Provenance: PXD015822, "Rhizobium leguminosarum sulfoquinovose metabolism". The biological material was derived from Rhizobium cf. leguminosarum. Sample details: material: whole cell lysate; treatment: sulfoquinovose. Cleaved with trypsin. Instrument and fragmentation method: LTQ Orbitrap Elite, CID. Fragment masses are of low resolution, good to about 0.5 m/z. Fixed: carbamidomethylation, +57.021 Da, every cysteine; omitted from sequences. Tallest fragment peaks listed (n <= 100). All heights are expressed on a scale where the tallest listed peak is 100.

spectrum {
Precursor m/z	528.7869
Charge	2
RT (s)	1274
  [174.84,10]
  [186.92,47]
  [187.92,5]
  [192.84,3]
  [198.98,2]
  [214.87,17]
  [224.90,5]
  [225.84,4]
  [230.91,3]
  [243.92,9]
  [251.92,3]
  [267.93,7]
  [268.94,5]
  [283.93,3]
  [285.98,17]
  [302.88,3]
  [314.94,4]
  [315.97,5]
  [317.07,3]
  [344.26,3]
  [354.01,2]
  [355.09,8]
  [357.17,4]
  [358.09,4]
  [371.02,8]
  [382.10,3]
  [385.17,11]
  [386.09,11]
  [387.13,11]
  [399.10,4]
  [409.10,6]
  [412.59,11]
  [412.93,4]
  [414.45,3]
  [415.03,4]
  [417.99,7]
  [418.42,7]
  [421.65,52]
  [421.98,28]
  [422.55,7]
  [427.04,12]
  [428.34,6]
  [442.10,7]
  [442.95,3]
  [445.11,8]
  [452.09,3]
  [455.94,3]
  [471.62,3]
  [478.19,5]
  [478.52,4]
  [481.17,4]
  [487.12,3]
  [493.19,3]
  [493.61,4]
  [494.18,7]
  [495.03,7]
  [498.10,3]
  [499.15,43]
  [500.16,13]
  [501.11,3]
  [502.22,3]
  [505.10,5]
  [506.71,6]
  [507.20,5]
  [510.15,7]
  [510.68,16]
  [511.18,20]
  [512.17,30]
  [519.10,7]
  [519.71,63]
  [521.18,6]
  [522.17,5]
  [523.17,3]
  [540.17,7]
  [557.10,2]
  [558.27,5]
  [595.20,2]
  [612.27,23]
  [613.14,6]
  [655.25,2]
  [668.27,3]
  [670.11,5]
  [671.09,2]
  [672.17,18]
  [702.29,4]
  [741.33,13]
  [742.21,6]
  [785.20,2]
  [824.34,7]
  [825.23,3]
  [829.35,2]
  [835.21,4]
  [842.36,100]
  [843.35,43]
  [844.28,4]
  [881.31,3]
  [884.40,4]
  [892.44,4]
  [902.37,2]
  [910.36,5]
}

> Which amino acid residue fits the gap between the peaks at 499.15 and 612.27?
A gap of 113.12 fits leucine or isoleucine (L/I), residue mass 113.08.

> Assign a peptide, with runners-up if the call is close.
TITELGASHK 99%

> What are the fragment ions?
[(186.92, "a2"), (412.59, "y8-H2O²⁺"), (421.65, "y8²⁺"), (427.04, "b4-H2O"), (442.10, "y4"), (445.11, "b4"), (481.17, "y5-H2O"), (499.15, "y5"), (500.16, "y5 13C"), (519.71, "parent-H2O²⁺"), (540.17, "b5-H2O"), (558.27, "b5"), (595.20, "y6-NH3"), (612.27, "y6"), (613.14, "y6 13C"), (668.27, "b7-H2O"), (741.33, "y7"), (742.21, "y7 13C"), (824.34, "y8-H2O"), (842.36, "y8"), (843.35, "y8 13C"), (892.44, "b9-H2O"), (910.36, "b9")]

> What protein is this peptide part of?
Adenine deaminase (A4A59_021725, A0ACD5F356, Rhizobium leguminosarum), residues 276 to 285; the same sequence is also encoded elsewhere (other genes: 2).

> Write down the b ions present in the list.
b4, b5 and b9.

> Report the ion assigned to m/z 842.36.
That's y8 at m/z 842.36, in other words the last 8 residues (TELGASHK), charge 1+.

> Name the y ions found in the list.
y4, y5, y6, y7 and y8.